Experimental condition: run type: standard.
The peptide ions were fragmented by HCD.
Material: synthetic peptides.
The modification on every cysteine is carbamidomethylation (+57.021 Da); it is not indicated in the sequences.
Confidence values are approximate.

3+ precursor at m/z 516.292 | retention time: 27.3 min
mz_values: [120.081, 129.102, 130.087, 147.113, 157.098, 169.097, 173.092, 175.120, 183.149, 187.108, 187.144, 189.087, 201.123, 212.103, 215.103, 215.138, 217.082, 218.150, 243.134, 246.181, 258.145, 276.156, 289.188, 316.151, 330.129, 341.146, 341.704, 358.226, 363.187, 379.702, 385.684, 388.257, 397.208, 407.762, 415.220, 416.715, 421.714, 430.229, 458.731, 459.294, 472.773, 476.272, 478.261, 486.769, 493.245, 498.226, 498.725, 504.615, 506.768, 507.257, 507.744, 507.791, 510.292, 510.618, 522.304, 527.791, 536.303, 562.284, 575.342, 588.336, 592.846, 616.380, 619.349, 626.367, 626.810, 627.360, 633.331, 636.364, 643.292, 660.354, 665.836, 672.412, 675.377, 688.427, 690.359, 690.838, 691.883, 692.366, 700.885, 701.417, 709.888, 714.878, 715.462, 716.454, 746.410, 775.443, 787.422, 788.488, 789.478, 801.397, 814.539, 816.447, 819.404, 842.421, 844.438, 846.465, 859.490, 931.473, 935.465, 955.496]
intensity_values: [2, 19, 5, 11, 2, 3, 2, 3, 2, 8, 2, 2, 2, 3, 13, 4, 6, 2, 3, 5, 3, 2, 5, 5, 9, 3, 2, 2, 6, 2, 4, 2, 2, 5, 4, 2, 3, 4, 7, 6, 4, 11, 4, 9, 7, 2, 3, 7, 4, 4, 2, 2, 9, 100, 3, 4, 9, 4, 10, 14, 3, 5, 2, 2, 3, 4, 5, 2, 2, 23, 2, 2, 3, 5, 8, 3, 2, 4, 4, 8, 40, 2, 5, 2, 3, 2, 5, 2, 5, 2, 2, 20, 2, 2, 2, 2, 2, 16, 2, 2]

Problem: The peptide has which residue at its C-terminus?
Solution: K, lysine.

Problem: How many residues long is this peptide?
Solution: The peptide is 13 residues long.

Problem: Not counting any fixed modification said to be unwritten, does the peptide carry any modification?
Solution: No, nothing to report.

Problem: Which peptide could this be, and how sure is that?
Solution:
* KVNREMTLVLSEK: 0.99

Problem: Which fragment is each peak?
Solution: 129.10: y(1)-H2O, 130.09: y(1)-NH3, 147.11: y(1), 173.09: y(3)-H2O^2, 187.14: int TL-CO, 189.09: int SE-CO, 201.12: int LS, 215.14: int TL, 217.08: int SE, 258.15: y(2)-H2O, 276.16: y(2), 363.19: y(3), 379.70: b(6)^2, 421.71: b(7)-NH3^2, 430.23: b(7)^2, 476.27: y(4), 478.26: b(8)-NH3^2, 486.77: b(8)^2, 510.29: prec-H2O^3, 510.62: prec-NH3^3, 527.79: b(9)-NH3^2, 536.30: b(9)^2, 575.34: y(5), 592.85: b(10)^2, 627.36: b(5), 636.36: b(11)^2, 660.35: y(11)^2, 688.43: y(6), 691.88: b(12)-H2O^2, 692.37: b(12)-NH3^2, 700.89: b(12)^2, 709.89: y(12)^2, 789.48: y(7), 842.42: b(7)-NH3, 955.50: b(8)-NH3

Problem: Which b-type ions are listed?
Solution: b5, b6, b7, b8, b9, b10, b11 and b12.